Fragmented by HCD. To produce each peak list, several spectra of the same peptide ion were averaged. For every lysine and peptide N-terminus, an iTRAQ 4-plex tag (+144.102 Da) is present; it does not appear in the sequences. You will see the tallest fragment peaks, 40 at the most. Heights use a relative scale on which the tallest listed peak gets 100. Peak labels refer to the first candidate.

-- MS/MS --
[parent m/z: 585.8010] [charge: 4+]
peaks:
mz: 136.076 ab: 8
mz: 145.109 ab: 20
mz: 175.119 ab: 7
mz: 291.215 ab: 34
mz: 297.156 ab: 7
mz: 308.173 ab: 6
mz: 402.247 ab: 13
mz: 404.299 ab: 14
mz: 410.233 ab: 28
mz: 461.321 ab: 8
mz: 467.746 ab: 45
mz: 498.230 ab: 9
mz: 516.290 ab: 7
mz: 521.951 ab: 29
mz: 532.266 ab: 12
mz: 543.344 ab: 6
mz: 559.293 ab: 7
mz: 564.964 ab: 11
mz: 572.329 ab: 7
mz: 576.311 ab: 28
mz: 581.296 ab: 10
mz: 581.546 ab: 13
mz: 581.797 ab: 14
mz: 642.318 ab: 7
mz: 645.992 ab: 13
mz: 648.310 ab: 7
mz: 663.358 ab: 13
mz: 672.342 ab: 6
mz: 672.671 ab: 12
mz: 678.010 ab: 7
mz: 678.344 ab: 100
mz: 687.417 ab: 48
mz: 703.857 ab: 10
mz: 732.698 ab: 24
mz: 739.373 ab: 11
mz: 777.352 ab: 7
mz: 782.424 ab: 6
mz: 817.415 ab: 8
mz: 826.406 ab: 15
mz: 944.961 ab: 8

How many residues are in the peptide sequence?
The peptide is 16 residues long.

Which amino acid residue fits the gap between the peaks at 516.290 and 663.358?
The step is 147.068; phenylalanine (F) has residue mass 147.068 and matches it.

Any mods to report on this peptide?
No.

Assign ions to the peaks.
175.119	y_1
402.247	y_3
516.290	y_4
663.358	y_5
410.233	y_6^2+
467.746	y_7^2+
532.266	y_8^2+
782.424	y_11^2+
521.951	y_11^3+
564.964	y_12^3+
645.992	y_14^3+
678.344	y_15^3+
308.173	b_1
648.310	b_4
777.352	b_5
703.857	b_9^2+
581.296	precursor-18^4+
581.546	precursor-17^4+
136.076	Imm-Y
145.109	intact tag
581.797	precursor-17^4+ M+1

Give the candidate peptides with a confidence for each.
1. YPNEEVKEEDRFNLNR (confidence 99%)

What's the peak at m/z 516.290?
m/z 516.290, ion y_4, the last 4 residues (NLNR), charge 1+.